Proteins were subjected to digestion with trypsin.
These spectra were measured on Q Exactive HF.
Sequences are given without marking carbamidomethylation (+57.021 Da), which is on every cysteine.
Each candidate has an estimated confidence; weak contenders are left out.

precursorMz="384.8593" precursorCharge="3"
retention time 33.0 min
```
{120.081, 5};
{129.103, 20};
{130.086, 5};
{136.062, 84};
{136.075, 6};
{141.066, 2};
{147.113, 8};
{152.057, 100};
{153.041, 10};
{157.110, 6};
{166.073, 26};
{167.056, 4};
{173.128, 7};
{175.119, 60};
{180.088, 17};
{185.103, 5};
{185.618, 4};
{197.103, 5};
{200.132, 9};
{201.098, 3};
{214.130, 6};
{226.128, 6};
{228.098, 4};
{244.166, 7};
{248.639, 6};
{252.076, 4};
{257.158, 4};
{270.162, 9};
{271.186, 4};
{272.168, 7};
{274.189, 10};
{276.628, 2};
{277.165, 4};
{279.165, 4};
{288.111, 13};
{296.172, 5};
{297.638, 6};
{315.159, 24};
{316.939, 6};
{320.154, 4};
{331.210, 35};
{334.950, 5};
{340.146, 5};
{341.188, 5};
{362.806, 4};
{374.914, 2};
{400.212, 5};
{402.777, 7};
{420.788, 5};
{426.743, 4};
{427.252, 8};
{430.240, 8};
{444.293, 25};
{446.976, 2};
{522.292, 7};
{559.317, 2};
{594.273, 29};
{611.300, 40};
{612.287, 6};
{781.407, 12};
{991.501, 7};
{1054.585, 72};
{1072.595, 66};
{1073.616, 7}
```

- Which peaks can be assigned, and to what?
  175.119 -> y1 +R; 274.189 -> y2 +V; 331.210 -> y3 +G; 444.293 -> y4 +I; 559.317 -> y5 +D; 214.130 -> b2 +GR; 185.618 -> b3(2+) +R; 427.252 -> b4 +G; 157.110 -> y1-H2O; 257.158 -> y2-NH3; 197.103 -> b2-NH3; 248.639 -> b5-H3PO4(2+); 611.300 -> b6-H3PO4; 781.407 -> b8-H3PO4

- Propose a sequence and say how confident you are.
  GRRGS[Phospho]DIGVR
P(correct): 99%

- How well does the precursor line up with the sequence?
  The calculated m/z comes out at 384.8593, for an error of 0.0 ppm.

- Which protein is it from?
  SH3 domain-binding protein 5-like (Sh3bp5l, Q99LH9), residues 373 to 382 (other genes whose proteins hold it: 1).